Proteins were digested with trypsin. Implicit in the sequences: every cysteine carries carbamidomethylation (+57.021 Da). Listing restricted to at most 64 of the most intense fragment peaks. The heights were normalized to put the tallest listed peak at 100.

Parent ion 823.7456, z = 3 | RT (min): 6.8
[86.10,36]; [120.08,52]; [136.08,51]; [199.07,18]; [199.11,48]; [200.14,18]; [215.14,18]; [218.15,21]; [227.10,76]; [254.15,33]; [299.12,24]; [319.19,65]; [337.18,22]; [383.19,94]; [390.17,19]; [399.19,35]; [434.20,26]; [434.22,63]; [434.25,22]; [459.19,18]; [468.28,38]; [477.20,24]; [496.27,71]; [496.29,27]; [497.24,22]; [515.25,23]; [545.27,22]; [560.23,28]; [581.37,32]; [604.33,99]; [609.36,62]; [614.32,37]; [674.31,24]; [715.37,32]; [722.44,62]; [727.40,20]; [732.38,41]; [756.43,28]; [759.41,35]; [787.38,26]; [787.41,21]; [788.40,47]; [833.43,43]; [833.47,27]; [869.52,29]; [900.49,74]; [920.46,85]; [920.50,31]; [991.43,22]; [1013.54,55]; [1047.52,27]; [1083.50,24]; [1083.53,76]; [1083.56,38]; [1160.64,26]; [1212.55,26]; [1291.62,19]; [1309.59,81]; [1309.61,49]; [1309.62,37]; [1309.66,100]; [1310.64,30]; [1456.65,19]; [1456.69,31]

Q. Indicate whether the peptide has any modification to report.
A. Yes, it is modified: deamidation on N20.

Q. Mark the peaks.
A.
m/z 218.15: y2
m/z 319.19: y3
m/z 434.22: y4
m/z 604.33: y6
m/z 732.38: y7
m/z 833.43: y8
m/z 920.46: y9
m/z 1083.53: y10
m/z 1212.55: y11
m/z 1309.62: y12
m/z 1456.69: y13
m/z 545.27: b6
m/z 674.31: b7
m/z 787.41: b8
m/z 900.49: b9
m/z 1013.54: b10
m/z 1160.64: b11
m/z 715.37: y7-NH3
m/z 1291.62: y12-H2O
m/z 254.15: int(PGV)
m/z 383.19: int(PGVE)
m/z 496.27: int(PGVEL)
m/z 609.36: int(PGVELI)
m/z 120.08: immonium F
m/z 136.08: immonium Y

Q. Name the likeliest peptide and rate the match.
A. AGYPGVELIIFPEYSTQGLN(deam)TAK
Conf.: almost certain
Other candidates: none found

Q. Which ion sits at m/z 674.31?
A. At m/z 674.31 the ion is b7, which denotes the first 7 residues (AGYPGVE), charge 1+.

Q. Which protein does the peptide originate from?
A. Formamidase (amiF, O25836, Helicobacter pylori), residues 48 to 70.

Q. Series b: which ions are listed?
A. b6, b7, b8, b9, b10 and b11.

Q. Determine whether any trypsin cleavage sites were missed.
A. Missed cleavages: none.